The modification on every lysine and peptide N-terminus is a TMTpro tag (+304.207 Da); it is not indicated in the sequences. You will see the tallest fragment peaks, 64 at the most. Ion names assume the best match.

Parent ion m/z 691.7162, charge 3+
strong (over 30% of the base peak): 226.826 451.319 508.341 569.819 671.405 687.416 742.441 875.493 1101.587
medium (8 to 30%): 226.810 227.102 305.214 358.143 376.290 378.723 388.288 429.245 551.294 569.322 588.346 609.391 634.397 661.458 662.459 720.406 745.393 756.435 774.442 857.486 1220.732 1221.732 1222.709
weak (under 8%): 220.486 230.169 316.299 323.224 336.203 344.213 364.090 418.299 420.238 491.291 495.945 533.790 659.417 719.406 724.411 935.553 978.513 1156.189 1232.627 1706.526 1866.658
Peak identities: 451.319 y(1); 508.341 y(2); 671.405 y(3); 336.203 y(3)++; 742.441 y(4); 551.294 y(7)++; 588.346 b(2); 687.416 b(3); 774.442 b(4); 875.493 b(5); 1101.587 b(7); 1232.627 b(8); 756.435 b(4)-H2O; 857.486 b(5)-H2O; 659.417 a(3); 227.102 int PE; 358.143 int PEM; 305.214 cleaved tag
Matches:
  PWVSTPEMVAYGK: 98%
Chemical formula: C84[13C]14H151N17[15N]4O25S
Theoretical neutral mass: 2072.1262 Da
Explained intensity: 54%
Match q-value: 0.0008
From protein: Cytochrome c domain-containing protein (Bd0284, Q6MR17)
Neutral mass: 2072.127 Da
Peptide ends: one end was not made by the enzyme

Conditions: Digest: trypsin. Spectra were acquired on Orbitrap Fusion Lumos.